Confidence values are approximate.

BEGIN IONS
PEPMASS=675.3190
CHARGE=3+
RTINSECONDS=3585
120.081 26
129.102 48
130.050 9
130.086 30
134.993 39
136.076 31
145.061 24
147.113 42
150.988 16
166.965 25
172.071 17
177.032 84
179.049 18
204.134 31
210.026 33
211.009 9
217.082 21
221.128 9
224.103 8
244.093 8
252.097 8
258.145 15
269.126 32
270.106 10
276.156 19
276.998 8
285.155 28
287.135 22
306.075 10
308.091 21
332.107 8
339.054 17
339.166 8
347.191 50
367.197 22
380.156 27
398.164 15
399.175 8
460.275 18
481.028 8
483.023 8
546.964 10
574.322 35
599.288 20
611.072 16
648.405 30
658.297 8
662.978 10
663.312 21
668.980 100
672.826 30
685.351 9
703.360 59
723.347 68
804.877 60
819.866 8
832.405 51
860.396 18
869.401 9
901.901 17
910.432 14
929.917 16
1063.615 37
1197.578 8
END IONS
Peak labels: y1+ at 147.113 | y2+ at 204.134 | y3+ at 367.197 | y7+ at 910.432 | y10+ at 1197.578 | y10++ at 599.288 | y11++ at 672.826 | y12++ at 723.347 | y13++ at 804.877 | b3+ at 287.135 | y1-H2O+ at 129.102 | y1-NH3+ at 130.086 | y14-NH3++ at 860.396 | b3-H2O+ at 269.126 | b3-NH3+ at 270.106 | b4-NH3+ at 398.164 | b14-H2O++ at 819.866 | b15-NH3++ at 901.901 | b16-H2O++ at 929.917 | p-H2O+++ at 668.980 | immonium F at 120.081 | immonium Y at 136.076
First choice: QGTQYTFSSIEREEYGK with an M+1 precursor
Confidence: 90%
PTMs: none; Calculated monoisotopic mass: 2021.9330 Da; Bond coverage: 9 of 16; Protein's organism: Homo sapiens; Observed mass: 2022.935 Da (M+1 peak)

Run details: The analysed material came from Homo sapiens. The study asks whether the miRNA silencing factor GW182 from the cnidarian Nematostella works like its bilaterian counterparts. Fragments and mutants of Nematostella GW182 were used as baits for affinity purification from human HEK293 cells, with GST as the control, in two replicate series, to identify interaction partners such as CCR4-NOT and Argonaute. Affinity purification of tagged Nematostella GW182 constructs (full length, CED domain, CED tryptophan-to-alanine mutant, CED deletion, DNAJ fragment) or GST from HEK293 cell lysates, followed by LC-MS/MS on a Q Exactive. Recorded for this sample: strain: HEK293; material: cells; method: affinity purification LC-MS/MS, Q Exactive. The sample was digested using trypsin. The experiment used HCD for fragmentation.